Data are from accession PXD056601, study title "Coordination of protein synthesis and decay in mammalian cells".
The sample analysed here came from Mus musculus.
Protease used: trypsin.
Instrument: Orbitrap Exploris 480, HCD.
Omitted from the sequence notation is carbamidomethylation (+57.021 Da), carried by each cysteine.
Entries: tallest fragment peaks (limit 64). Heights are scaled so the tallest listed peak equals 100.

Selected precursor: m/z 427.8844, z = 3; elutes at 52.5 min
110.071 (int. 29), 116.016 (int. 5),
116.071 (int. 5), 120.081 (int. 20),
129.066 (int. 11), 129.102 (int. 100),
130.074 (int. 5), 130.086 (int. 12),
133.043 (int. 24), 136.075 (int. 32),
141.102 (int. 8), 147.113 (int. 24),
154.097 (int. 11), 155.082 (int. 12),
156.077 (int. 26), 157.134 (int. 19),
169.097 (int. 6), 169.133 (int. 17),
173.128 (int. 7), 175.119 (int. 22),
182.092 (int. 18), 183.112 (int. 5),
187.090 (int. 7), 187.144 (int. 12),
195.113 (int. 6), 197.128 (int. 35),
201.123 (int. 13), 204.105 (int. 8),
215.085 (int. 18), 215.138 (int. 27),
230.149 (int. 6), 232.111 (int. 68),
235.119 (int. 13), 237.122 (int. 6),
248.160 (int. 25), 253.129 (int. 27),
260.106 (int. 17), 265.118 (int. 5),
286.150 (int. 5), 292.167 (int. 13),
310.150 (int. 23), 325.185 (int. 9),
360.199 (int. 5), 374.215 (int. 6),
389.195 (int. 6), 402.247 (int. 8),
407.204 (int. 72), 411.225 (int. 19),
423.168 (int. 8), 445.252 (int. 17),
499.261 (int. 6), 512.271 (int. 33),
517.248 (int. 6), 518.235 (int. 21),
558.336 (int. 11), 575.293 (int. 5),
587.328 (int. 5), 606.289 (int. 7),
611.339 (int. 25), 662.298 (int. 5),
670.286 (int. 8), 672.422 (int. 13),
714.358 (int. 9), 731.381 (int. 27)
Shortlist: {"CVYKPVQPGPH": "very high"}
Monoisotopic mass: 1280.6336 Da | Share of listed intensity explained: 39% | Backbone bonds with an ion: 7 of 10 | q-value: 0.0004 | Protein match: Filamin-B (Flnb, Q80X90) | Location: 416-426 | Organism: Mus musculus | Observed mass: 1280.631 Da
Assigned peaks: [(110.071, "Imm-H"), (133.043, "a1"), (136.075, "Imm-Y"), (156.077, "y1"), (204.105, "y4^2"), (232.111, "a2"), (235.119, "y2-H2O"), (253.129, "y2"), (260.106, "b2"), (310.150, "y3"), (325.185, "internal PVQ"), (389.195, "y4-H2O"), (407.204, "y4"), (423.168, "b3"), (518.235, "y5-NH3"), (714.358, "y7-NH3"), (731.381, "y7")]